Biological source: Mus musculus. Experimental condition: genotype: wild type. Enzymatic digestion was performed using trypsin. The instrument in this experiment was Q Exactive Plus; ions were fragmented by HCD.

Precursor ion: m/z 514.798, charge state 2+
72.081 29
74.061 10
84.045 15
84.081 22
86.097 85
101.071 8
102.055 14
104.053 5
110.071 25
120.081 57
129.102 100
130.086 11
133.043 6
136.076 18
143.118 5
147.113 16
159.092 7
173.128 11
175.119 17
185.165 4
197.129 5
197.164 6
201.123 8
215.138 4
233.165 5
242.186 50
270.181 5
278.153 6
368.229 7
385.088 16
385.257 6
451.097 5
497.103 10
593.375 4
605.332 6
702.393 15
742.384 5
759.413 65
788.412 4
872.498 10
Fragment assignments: 175.119 [y1]; 385.257 [y3]; 702.393 [y6]; 759.413 [y7]; 872.498 [y8]; 270.181 [b2]; 368.229 [y3-NH3]; 742.384 [y7-NH3]; 129.102 [a1]; 242.186 [a2]; 72.081 [imm(V)]; 86.097 [imm(L/I)]; 136.076 [imm(Y)]
Interpretation: (+57.02)-VIGPGYPIR (prob. 0.80)
Measured neutral mass: 1027.581 Da